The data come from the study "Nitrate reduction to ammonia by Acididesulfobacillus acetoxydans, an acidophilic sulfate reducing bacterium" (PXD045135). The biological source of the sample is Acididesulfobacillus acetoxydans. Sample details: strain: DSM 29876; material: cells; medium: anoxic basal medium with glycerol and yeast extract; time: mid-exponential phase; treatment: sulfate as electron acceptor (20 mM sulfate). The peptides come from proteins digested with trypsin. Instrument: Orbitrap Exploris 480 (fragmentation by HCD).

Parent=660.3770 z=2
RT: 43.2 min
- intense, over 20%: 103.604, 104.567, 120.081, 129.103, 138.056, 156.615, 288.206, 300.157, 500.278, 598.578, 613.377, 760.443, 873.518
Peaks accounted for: y2 +IR (288.206), y4 +PD (500.278), y5 +I (613.377), y6 +F (760.443), y7 +I (873.518), b3 +LAD (300.157), F immonium (120.081)
Sequence: LADFIFIPDIR - firm, 99%
Modified residues: none
Chemical formula: C64H98N14O16
Precursor error: +8.3 ppm
Bond coverage: 6 of 10
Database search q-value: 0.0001
From protein: 3-isopropylmalate dehydratase (DEACI_0558, A0A8S0XX40)
Organism: Acididesulfobacillus acetoxydans
Measured neutral mass: 1318.739 Da
Order not shown by the fragments: L1-D3, P8-D9, I10-R11